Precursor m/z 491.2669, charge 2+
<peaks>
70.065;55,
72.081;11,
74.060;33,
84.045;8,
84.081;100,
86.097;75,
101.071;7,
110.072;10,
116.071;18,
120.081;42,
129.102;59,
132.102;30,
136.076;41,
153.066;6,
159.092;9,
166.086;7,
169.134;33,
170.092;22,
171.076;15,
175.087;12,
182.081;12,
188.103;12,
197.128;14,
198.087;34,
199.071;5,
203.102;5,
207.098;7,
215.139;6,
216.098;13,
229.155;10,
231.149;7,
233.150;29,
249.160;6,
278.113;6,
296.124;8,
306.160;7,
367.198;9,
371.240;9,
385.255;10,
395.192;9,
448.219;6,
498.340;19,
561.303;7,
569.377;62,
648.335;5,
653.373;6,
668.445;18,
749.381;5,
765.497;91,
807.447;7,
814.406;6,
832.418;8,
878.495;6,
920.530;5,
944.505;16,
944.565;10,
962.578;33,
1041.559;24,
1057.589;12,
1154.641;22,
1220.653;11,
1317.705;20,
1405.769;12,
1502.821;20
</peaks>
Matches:
1. FGKDISTTL - high, 99%
Modifications: none | Theoretical neutral mass: 980.5179 Da | Matched intensity: 29% | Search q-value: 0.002 | Neutral mass: 980.519 Da | Order taken from the database: F1-D4
Fragment annotation: 74.060 is imm T | 84.081 is imm K-NH3 | 86.097 is imm L/I | 120.081 is imm F | 132.102 is y1 | 215.139 is y2-H2O | 216.098 is b4-NH3^2+ | 233.150 is y2 | 448.219 is b4 | 561.303 is b5 | 648.335 is b6 | 749.381 is b7 | 832.418 is b8-H2O

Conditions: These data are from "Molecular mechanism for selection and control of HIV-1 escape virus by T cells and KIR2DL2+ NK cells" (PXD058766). Organisms in this study: Homo sapiens and Human immunodeficiency virus 1. No enzymatic digestion preceded the measurement of these peptides. Acquisition instrument: Q Exactive HF.